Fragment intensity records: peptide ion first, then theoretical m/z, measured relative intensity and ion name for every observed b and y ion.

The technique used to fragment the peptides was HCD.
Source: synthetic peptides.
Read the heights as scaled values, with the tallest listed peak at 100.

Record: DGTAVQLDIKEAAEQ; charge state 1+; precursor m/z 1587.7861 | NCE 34
444.209;100.00% "b5"
675.331;81.01% "y6"
800.378;60.99% "b8"
345.140;52.98% "b4"
685.352;50.00% "b7"
1170.600;50.00% "b11"
788.415;48.00% "y7"
572.267;46.00% "b6"
913.463;29.00% "b9"
1241.637;25.00% "b12"
903.442;18.01% "y8"
1144.584;17.00% "y10"
1441.717;17.00% "b14"

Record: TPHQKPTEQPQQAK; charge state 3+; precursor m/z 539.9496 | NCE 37
571.320;100.00% "y5"
147.113;29.00% "y1"
346.208;27.00% "y3"
199.108;24.00% "b2"
218.150;18.99% "y2"
1026.521;18.99% "y9"
286.164;17.00% "y5^2+"
710.371;11.00% "y12^2+"
828.421;11.00% "y7"
336.167;8.00% "b3"
513.764;7.00% "y9^2+"
460.235;6.00% "b8^2+"
572.791;6.00% "b10^2+"
577.812;6.00% "y10^2+"
636.820;6.00% "b11^2+"
592.320;5.00% "b5"
929.469;5.00% "y8"
1154.616;5.00% "y10"

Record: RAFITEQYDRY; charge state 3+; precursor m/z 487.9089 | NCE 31
488.298;100.00% "b4"
616.273;99.02% "y4"
375.214;85.01% "b3"
453.209;62.01% "y3"
744.331;58.01% "y5"
589.346;39.99% "b5"
338.182;34.01% "y2"
718.388;34.01% "b6"
182.081;24.00% "y1"
873.374;17.00% "y6"
846.447;11.00% "b7"
228.146;6.00% "b2"
295.176;6.00% "b5^2+"
974.421;5.00% "y7"
308.640;4.00% "y4^2+"
372.669;2.00% "y5^2+"
640.823;2.00% "b10^2+"
359.698;1.00% "b6^2+"

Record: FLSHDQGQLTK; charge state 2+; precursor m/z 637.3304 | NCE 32
507.254;100.00% "y9^2+"
1013.501;71.00% "y9"
463.738;66.02% "y8^2+"
789.410;62.99% "y7"
248.160;42.99% "y2"
913.416;37.01% "b8"
563.796;31.01% "y10^2+"
147.113;29.00% "y1"
926.469;26.00% "y8"
674.383;25.00% "y6"
261.160;24.00% "b2"
546.325;18.01% "y5"
361.245;16.00% "y3"
1026.500;15.00% "b9"
600.278;14.00% "b5"
728.336;8.00% "b6"
785.358;8.00% "b7"
485.251;6.00% "b4"
348.192;4.00% "b3"
1127.548;4.00% "b10"
393.182;3.00% "b7^2+"
457.212;3.00% "b8^2+"
1126.585;3.00% "y10"
489.303;2.00% "y4"

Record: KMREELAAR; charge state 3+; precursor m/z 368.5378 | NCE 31
488.256;100.00% "y8^2+"
175.119;28.00% "y1"
317.193;17.00% "y3"
430.277;12.00% "y4"
688.362;11.00% "y6"
422.735;9.00% "y7^2+"
246.156;6.00% "y2"
559.320;5.00% "y5"

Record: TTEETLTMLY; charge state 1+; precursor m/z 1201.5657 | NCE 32
461.188;100.00% "b4"
562.235;58.89% "b5"
203.103;37.77% "b2"
332.145;35.55% "b3"
776.367;32.23% "b7"
675.320;31.10% "b6"
295.165;24.44% "y2"
907.408;14.44% "b8"
1020.492;4.44% "b9"

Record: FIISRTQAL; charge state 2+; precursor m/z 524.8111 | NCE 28
788.462;100.00% "y7"
675.378;34.01% "y6"
261.160;26.00% "b2"
394.735;8.00% "y7^2+"
846.483;8.00% "b7"
132.102;7.00% "y1"
917.520;7.00% "b8"
203.139;6.00% "y2"
901.547;6.00% "y8"
588.346;3.00% "y5"
374.244;2.00% "b3"
459.264;2.00% "b8^2+"
617.377;2.00% "b5"
423.745;1.00% "b7^2+"
718.425;1.00% "b6"

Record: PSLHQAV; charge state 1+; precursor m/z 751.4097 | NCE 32
563.294;100.00% "b5"
435.235;98.00% "b4"
454.241;75.00% "y4"
634.331;66.99% "b6"
567.325;14.00% "y5"
317.182;12.00% "y3"
298.176;11.00% "b3"
654.357;11.00% "y6"
185.092;7.00% "b2"
118.086;5.00% "y1"